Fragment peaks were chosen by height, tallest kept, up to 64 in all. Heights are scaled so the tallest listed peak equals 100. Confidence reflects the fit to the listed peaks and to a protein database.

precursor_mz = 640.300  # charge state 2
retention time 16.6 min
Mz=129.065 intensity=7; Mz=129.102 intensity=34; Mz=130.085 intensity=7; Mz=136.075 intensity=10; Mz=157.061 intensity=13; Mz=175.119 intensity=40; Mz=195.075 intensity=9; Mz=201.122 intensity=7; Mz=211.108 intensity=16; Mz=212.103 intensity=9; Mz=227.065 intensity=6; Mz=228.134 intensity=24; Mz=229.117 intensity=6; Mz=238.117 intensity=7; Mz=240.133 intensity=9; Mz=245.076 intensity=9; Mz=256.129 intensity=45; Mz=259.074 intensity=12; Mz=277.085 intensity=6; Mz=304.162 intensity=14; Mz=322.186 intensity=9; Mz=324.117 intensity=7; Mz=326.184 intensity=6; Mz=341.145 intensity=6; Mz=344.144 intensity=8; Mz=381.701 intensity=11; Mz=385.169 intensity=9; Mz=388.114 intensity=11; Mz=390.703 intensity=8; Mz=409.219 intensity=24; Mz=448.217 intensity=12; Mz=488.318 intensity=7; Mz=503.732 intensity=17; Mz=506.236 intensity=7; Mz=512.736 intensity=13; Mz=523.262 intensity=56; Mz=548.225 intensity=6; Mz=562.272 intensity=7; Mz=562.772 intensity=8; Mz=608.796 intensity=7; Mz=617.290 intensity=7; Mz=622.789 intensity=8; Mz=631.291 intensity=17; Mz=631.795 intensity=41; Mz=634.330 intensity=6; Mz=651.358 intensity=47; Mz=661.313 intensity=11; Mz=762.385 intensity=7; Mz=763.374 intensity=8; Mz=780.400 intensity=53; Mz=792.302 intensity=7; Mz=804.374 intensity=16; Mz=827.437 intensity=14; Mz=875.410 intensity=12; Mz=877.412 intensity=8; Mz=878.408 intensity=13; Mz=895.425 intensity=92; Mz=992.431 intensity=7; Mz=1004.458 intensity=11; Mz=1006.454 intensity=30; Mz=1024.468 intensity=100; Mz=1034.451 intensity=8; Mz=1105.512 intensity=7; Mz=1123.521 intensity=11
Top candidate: [+27.9949]-QVEDEKNSFR
Est. probability: 90%
Formula: C53H82N16O21 | Cleavages seen: 9 of 9 | Order not fixed by the main ion series: none
Annotated peaks:
Mz=129.065 intensity=7 ann=a1; Mz=129.102 intensity=34 ann=?; Mz=130.085 intensity=7 ann=?; Mz=136.075 intensity=10 ann=?; Mz=157.061 intensity=13 ann=b1; Mz=175.119 intensity=40 ann=y1; Mz=195.075 intensity=9 ann=?; Mz=201.122 intensity=7 ann=internal VE-28; Mz=211.108 intensity=16 ann=internal VE-18; Mz=212.103 intensity=9 ann=?; Mz=227.065 intensity=6 ann=internal ED-18; Mz=228.134 intensity=24 ann=a2; Mz=229.117 intensity=6 ann=internal VE; Mz=238.117 intensity=7 ann=b2-18; Mz=240.133 intensity=9 ann=?; Mz=245.076 intensity=9 ann=internal ED; Mz=256.129 intensity=45 ann=b2; Mz=259.074 intensity=12 ann=?; Mz=277.085 intensity=6 ann=?; Mz=304.162 intensity=14 ann=?; Mz=322.186 intensity=9 ann=y2; Mz=324.117 intensity=7 ann=?; Mz=326.184 intensity=6 ann=y5^2; Mz=341.145 intensity=6 ann=?; Mz=344.144 intensity=8 ann=internal VED; Mz=381.701 intensity=11 ann=y6-18^2; Mz=385.169 intensity=9 ann=b3; Mz=388.114 intensity=11 ann=?; Mz=390.703 intensity=8 ann=y6^2; Mz=409.219 intensity=24 ann=y3; Mz=448.217 intensity=12 ann=y7^2; Mz=488.318 intensity=7 ann=?; Mz=503.732 intensity=17 ann=y8-18^2; Mz=506.236 intensity=7 ann=y4-17; Mz=512.736 intensity=13 ann=y8^2; Mz=523.262 intensity=56 ann=y4; Mz=548.225 intensity=6 ann=?; Mz=562.272 intensity=7 ann=y9^2; Mz=562.772 intensity=8 ann=y9^2 M+1; Mz=608.796 intensity=7 ann=?; Mz=617.290 intensity=7 ann=?; Mz=622.789 intensity=8 ann=?; Mz=631.291 intensity=17 ann=precursor-18^2; Mz=631.795 intensity=41 ann=?; Mz=634.330 intensity=6 ann=y5-17; Mz=651.358 intensity=47 ann=y5; Mz=661.313 intensity=11 ann=?; Mz=762.385 intensity=7 ann=y6-18; Mz=763.374 intensity=8 ann=y6-17; Mz=780.400 intensity=53 ann=y6; Mz=792.302 intensity=7 ann=?; Mz=804.374 intensity=16 ann=?; Mz=827.437 intensity=14 ann=?; Mz=875.410 intensity=12 ann=?; Mz=877.412 intensity=8 ann=y7-18; Mz=878.408 intensity=13 ann=y7-17; Mz=895.425 intensity=92 ann=y7; Mz=992.431 intensity=7 ann=?; Mz=1004.458 intensity=11 ann=?; Mz=1006.454 intensity=30 ann=y8-18; Mz=1024.468 intensity=100 ann=y8; Mz=1034.451 intensity=8 ann=?; Mz=1105.512 intensity=7 ann=?; Mz=1123.521 intensity=11 ann=?

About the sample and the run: Digestion: trypsin. Fragment spectra were generated by HCD and measured on Orbitrap Fusion Lumos.